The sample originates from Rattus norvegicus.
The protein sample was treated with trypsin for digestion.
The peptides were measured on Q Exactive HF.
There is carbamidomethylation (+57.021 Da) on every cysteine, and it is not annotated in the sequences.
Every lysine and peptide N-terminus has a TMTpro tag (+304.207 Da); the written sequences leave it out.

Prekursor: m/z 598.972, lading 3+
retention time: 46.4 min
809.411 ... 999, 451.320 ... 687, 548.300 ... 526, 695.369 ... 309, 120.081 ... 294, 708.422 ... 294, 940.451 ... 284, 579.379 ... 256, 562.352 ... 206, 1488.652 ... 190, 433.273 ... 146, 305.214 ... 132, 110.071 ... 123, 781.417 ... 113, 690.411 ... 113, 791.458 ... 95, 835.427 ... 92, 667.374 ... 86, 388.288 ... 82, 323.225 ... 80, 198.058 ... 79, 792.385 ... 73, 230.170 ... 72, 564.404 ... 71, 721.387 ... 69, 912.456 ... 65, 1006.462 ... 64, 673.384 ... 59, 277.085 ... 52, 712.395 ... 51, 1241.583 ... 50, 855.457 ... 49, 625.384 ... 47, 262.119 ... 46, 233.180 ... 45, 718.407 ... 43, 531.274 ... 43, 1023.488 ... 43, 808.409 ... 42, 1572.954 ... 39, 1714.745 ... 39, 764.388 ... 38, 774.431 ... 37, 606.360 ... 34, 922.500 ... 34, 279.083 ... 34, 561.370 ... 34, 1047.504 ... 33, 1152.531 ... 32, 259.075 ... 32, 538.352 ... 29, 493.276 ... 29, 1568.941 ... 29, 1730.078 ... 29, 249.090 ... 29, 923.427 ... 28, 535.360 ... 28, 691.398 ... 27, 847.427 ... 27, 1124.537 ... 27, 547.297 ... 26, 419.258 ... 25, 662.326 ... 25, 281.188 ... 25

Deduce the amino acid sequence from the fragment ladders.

The neutral mass calculated from the precursor m/z 598.972 and charge 3+ is 1793.894 Da.

y series read C-terminus first; origin at water plus a proton (19.018):
y1 451.320: +432.302 = K(+304.21)
y2 579.379: +128.059 = Q
y3 708.422: +129.043 = E
y4 855.457: +147.035 = M(+15.99)
The last y ion falls 939.44 short of MH+, which corresponds to an unassigned stretch

The b series goes from the N-terminus, and its starting value is a proton (1.007):
b1 433.273: +432.266 = Q with the terminal +304.21
b2 548.300: +115.027 = D
b3 695.369: +147.069 = F
b4 809.411: +114.042 = N
b5 940.451: +131.040 = M

The peptide assignment is QDFNMM[+15.9949]EQK, for which the calculated mass is 1793.894 Da.

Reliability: confident, 99%
Peaks accounted for:
120.081 → imm F
249.090 → M[+15.9949]E-28 internal
259.075 → M[+15.9949]E-18 internal
262.119 → FN internal
277.085 → M[+15.9949]E internal
279.083 → MM[+15.9949] internal
305.214 → whole tag
433.273 → b1
451.320 → y1
531.274 → b2-17
548.300 → b2
561.370 → y2-18
562.352 → y2-17
579.379 → y2
667.374 → a3
690.411 → y3-18
691.398 → y3-17
695.369 → b3
708.422 → y3
781.417 → a4
791.458 → y4-64
792.385 → b4-17
809.411 → b4
855.457 → y4
912.456 → a5
922.500 → y5-64
923.427 → b5-17
940.451 → b5
1023.488 → b6-64
1152.531 → b7-64